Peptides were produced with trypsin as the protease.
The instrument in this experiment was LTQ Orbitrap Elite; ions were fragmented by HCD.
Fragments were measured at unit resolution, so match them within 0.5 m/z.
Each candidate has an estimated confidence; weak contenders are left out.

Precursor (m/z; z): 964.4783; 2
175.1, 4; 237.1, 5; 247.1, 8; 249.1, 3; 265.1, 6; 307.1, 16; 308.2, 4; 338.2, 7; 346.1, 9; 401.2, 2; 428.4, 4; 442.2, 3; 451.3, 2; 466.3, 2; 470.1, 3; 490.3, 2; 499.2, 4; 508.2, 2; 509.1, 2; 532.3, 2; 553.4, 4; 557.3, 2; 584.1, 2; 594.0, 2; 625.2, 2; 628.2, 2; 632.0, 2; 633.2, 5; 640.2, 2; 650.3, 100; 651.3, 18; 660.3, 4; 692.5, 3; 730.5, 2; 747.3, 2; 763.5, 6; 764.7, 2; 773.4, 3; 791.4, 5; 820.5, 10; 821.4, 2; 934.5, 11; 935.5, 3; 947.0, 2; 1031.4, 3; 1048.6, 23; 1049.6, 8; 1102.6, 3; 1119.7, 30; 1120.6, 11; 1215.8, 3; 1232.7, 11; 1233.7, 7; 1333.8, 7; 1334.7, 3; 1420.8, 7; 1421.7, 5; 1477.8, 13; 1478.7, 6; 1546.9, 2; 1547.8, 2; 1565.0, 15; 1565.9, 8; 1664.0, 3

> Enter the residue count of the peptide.
18 residues.

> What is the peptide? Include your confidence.
1) YTVSGSTLANNGIPSQYR [very high]

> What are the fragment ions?
175.1 y1 | 247.1 b2-H2O | 265.1 b2 | 338.2 y2 | 346.1 b3-H2O | 451.3 b4 | 466.3 y3 | 490.3 b5-H2O | 553.4 y4 | 650.3 y5 | 651.3 y5 13C | 763.5 y6 | 764.7 y6 13C | 791.4 b8-H2O | 820.5 y7 | 821.4 y7 13C | 934.5 y8 | 935.5 y8 13C | 1048.6 y9 | 1049.6 y9 13C | 1102.6 y10-NH3 | 1119.7 y10 | 1120.6 y10 13C | 1215.8 y11-NH3 | 1232.7 y11 | 1233.7 y11 13C | 1333.8 y12 | 1334.7 y12 13C | 1420.8 y13 | 1421.7 y13 13C | 1477.8 y14 | 1478.7 y14 13C | 1546.9 y15-H2O | 1565.0 y15 | 1565.9 y15 13C | 1664.0 y16